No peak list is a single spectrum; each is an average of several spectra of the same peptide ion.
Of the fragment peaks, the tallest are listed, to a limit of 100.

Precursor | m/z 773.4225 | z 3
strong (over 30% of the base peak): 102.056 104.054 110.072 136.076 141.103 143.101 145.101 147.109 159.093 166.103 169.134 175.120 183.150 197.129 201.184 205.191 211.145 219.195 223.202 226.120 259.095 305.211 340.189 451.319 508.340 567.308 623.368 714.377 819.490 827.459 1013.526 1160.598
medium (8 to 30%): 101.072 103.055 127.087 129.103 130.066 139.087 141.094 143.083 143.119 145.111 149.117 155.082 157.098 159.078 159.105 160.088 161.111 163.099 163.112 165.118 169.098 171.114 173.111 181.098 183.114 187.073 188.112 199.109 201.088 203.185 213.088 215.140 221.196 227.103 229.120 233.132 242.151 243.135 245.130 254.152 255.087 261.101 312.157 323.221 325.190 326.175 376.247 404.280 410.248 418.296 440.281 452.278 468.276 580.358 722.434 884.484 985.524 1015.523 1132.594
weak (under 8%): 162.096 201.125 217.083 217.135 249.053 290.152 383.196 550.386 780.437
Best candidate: [iTRAQ8plex]-FDFLGEFPLEPVN[Deamidated]GK[iTRAQ8plex] (0.99)
Modified residues: an iTRAQ 8-plex tag on the N-terminus, deamidation on N13 and an iTRAQ 8-plex tag on K15
Intensity explained: 31%
Backbone bonds with an ion: 12 of 14
Protein match: UDP-N-acetylmuramate--L-alanine ligase (murC, P17952)
Protein positions: 328-342
Identified fragments:
451.319: y1
508.340: y2
1013.526: b6
819.490: y5
623.368: y3
102.056: imm(E)
305.211: intact tag
567.308: b2
340.189: int(PLE)
1160.598: b7
714.377: b3
827.459: b4
884.484: b5
452.278: b1
722.434: y4
410.248: y5^2
326.175: int(EPV)
312.157: int(PVN[Deamidated])
1132.594: a7
985.524: a6

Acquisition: Species: Escherichia coli. Fragmentation was carried out by HCD.